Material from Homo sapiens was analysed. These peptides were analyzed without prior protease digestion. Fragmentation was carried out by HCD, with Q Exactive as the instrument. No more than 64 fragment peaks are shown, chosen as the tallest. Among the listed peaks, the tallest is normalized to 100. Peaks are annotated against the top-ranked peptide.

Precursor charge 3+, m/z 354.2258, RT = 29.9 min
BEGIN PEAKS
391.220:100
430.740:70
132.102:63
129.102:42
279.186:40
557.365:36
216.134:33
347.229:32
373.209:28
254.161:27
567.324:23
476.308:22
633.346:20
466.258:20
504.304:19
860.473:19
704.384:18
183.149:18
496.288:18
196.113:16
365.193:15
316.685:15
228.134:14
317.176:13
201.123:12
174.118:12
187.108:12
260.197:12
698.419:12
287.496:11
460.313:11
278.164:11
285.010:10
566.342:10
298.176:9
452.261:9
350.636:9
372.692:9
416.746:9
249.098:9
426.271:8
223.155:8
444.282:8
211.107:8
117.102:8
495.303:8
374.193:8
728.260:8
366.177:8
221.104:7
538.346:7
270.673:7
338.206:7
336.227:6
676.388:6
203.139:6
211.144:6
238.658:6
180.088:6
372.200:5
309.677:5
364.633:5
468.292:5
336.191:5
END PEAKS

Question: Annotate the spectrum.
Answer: 132.102 is y1 +L; 260.197 is y2 +K; 347.229 is y3 +S; 174.118 is y3 2+; 460.313 is y4 +I; 557.365 is y5 +P; 279.186 is y5 2+; 254.161 is b2 +RP; 391.220 is b3 +H; 196.113 is b3 2+; 504.304 is b4 +I; 270.673 is y5-NH3 2+; 373.209 is b3-H2O; 374.193 is b3-NH3; 187.108 is b3-H2O 2+; 476.308 is a4; 183.149 is int IP-CO; 201.123 is int IS; 211.144 is int IP; 216.134 is int SK; 298.176 is int PIS; 426.271 is int PISK

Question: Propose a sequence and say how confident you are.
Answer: RPHIPISKL, secure

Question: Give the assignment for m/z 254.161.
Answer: The identity of the m/z 254.161 peak is b2: the first 2 residues (RP), charge 1+.

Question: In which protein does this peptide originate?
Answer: Ubiquitin-associated and SH3 domain-containing protein B (UBASH3B, Q8TF42), residues 532 to 540.

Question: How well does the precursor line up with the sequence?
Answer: The m/z should be 354.2257 in theory, so the error is +0.3 ppm.